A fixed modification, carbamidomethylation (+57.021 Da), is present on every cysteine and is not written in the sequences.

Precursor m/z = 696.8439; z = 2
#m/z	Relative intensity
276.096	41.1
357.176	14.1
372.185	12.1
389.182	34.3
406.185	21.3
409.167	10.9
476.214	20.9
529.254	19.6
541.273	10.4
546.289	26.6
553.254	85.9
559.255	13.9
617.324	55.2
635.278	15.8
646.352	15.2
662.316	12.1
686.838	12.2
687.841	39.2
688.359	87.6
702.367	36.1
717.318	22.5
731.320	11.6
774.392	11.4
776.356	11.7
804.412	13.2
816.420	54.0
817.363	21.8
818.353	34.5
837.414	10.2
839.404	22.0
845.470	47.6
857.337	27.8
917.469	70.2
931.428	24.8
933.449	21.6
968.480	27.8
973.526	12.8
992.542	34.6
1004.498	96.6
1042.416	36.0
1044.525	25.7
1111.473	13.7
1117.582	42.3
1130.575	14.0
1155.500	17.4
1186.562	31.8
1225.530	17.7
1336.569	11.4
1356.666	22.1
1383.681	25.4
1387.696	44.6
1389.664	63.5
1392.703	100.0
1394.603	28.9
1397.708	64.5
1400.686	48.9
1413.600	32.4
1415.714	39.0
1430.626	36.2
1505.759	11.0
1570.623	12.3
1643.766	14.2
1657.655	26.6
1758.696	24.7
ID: GW[Dioxidation]LSTQAAELER
Assignment confidence: very likely
Calculated monoisotopic mass: 1391.6681 Da
Precursor error: +3.7 ppm
Share of listed intensity explained: 32%
Bond coverage: 7 of 11
Source protein: Nestin (Nes, Q6P5H2)
Protein positions: 124-135
Taxon: Mus musculus
Measured neutral mass: 1391.673 Da
Peak annotations: b2 at 276.10, internal-TQAA at 372.19, b3 at 389.18, b4 at 476.21, y4-17 at 529.25, y4 at 546.29, b5-18 at 559.26, y5 at 617.32, precursor-18^2 at 687.84, y6 at 688.36, b7 at 776.36, y7 at 816.42, y8 at 917.47, y9 at 1004.50, y10 at 1117.58

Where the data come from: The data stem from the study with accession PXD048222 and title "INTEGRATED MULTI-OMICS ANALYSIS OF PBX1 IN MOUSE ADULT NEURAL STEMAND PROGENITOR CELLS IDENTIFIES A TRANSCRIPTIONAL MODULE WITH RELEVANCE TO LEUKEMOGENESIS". The sample under study is from Mus musculus. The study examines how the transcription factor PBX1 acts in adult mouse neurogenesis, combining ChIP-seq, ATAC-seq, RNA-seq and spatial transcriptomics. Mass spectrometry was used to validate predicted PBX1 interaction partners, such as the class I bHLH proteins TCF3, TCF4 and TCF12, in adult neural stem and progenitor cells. Digested with trypsin. MS used: timsTOF Pro 2. Processing: isotope clusters collapsed and converted to charge 1; other peaks left as measured.